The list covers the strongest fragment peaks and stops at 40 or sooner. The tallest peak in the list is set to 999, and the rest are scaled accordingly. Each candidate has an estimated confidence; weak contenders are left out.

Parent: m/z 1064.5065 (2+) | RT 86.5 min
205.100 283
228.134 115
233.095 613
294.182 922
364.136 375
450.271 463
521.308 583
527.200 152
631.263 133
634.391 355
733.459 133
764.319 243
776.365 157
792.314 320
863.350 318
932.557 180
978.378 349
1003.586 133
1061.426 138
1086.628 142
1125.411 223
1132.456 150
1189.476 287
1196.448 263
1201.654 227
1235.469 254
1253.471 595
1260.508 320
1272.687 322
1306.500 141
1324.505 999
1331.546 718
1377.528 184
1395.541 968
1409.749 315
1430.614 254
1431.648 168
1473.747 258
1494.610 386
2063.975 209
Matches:
* TMMYQHADM(ox)AGAAVIAGVFK: 0.99
PTMs: oxidation on M9; Formula: C93H146N24O27S3; Intensity explained: 94%; Measured neutral mass: 2126.998 Da; Order taken from the database: T1-M2, G17-V18, F19-K20
Identified fragments: [(294.182, "y2"), (450.271, "y4"), (521.308, "y5"), (634.391, "y6"), (733.459, "y7"), (932.557, "y10"), (1003.586, "y11"), (1473.747, "y15"), (233.095, "b2"), (364.136, "b3"), (527.200, "b4"), (792.314, "b6"), (863.350, "b7"), (978.378, "b8"), (1125.411, "b9"), (1196.448, "b10"), (1253.471, "b11"), (1324.505, "b12"), (1395.541, "b13"), (1494.610, "b14"), (1086.628, "y12-CH4SO"), (1201.654, "y13-CH4SO"), (1272.687, "y14-CH4SO"), (1409.749, "y15-CH4SO"), (1132.456, "b10-CH4SO"), (1189.476, "b11-CH4SO"), (1235.469, "b11-H2O"), (1260.508, "b12-CH4SO"), (1306.500, "b12-H2O"), (1331.546, "b13-CH4SO"), (1377.528, "b13-H2O"), (1430.614, "b14-CH4SO"), (205.100, "a2"), (764.319, "a6"), (228.134, "int AGV")]

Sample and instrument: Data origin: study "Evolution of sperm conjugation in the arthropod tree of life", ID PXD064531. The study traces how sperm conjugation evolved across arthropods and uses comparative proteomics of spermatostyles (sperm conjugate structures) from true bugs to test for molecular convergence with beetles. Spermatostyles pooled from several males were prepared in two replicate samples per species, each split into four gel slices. Sample conditions: organism: Cuerna striata; material: spermatostyles (pooled from several males); extract: SDS-PAGE gel slice, in-gel tryptic digest; fraction: gel slice 2. Cleaved with trypsin. Run on Orbitrap Fusion Lumos.